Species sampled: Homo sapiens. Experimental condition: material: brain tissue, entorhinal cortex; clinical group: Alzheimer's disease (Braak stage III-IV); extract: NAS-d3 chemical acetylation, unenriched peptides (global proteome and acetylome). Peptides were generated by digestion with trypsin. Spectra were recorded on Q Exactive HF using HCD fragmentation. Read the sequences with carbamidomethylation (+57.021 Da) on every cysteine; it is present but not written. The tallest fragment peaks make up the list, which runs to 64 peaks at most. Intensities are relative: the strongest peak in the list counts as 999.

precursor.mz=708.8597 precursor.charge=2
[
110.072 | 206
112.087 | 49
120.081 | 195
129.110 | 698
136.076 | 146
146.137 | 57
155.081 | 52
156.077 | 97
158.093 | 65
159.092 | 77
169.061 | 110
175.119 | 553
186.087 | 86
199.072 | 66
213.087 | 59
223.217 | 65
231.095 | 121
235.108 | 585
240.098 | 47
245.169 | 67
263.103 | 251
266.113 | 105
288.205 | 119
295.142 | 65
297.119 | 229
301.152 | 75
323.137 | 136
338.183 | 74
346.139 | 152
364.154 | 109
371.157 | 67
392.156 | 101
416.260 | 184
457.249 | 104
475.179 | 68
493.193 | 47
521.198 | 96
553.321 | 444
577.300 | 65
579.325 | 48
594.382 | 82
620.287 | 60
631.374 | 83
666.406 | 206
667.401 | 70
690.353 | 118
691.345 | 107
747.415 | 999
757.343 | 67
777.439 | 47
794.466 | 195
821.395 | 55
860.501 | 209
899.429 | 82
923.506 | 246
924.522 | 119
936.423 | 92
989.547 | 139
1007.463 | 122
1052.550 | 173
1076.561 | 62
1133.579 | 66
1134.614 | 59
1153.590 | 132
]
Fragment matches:
  175.119 y1 +R
  338.183 y2 +Y
  579.325 y5 +GAL
  747.415 y7 +PA
  860.501 y8 +L
  989.547 y9 +E
  158.093 y1-NH3
  169.061 b2-H2O
  266.113 b3-H2O
  323.137 b4-H2O
  371.157 internal PGSE
  112.087 R-NH3 immonium
  136.076 Y immonium
Leading candidate: EGPGSELPAGALYR, probability 99%
Mods: none
Formula: C62H97N17O21
Precursor mass error: +0.2 ppm
Explained intensity: 28%
Backbone bonds with an ion: 6 of 13
Species: Homo sapiens
Specificity: one end was not made by the enzyme
Order taken from the database: E1-S5, P8-A9, G10-L12